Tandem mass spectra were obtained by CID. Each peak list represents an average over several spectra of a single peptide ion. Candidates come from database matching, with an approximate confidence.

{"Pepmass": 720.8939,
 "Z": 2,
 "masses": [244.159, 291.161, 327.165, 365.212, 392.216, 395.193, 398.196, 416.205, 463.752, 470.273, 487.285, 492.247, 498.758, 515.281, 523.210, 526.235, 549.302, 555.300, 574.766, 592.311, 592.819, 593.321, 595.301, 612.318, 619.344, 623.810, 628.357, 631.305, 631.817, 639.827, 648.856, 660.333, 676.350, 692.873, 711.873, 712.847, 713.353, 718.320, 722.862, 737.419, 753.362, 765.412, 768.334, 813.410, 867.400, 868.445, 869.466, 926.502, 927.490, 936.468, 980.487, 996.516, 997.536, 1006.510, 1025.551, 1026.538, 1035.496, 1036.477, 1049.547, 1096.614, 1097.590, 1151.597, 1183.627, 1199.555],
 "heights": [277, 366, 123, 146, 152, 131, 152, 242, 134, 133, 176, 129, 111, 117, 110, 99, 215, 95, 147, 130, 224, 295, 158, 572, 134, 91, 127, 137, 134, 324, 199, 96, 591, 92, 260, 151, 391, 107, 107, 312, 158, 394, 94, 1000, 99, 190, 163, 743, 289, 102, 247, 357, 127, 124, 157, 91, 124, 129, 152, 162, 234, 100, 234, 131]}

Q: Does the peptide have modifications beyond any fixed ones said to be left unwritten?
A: No, there is none to report.

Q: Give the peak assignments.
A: 291.161 [y3]; 327.165 [b4-H2O]; 392.216 [y4]; 398.196 [b5-H2O]; 416.205 [b5]; 463.752 [y9^2]; 487.285 [y5-H2O]; 515.281 [b6]; 592.311 [y12^2]; 619.344 [y6]; 628.357 [b7]; 639.827 [y13-H2O^2]; 648.856 [y13^2]; 676.350 [y7]; 711.873 [precursor-H2O^2]; 737.419 [a8]; 765.412 [b8]; 813.410 [y8]; 926.502 [y9]; 927.490 [y9 13C]; 936.468 [b10]; 1025.551 [y10]; 1026.538 [y10 13C]; 1049.547 [b11]; 1096.614 [y11]; 1183.627 [y12]

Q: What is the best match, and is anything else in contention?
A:
- GSLSAVLHGNITSGK	near certain, 99%

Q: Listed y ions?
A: y3, y4, y6, y7, y8, y9, y10, y11, y12 and y13.

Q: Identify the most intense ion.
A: m/z 813.410 is y8: the last 8 residues (HGNITSGK), charge 1+.

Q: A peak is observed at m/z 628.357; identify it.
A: That's b7 at m/z 628.357, in other words the first 7 residues (GSLSAVL), charge 1+.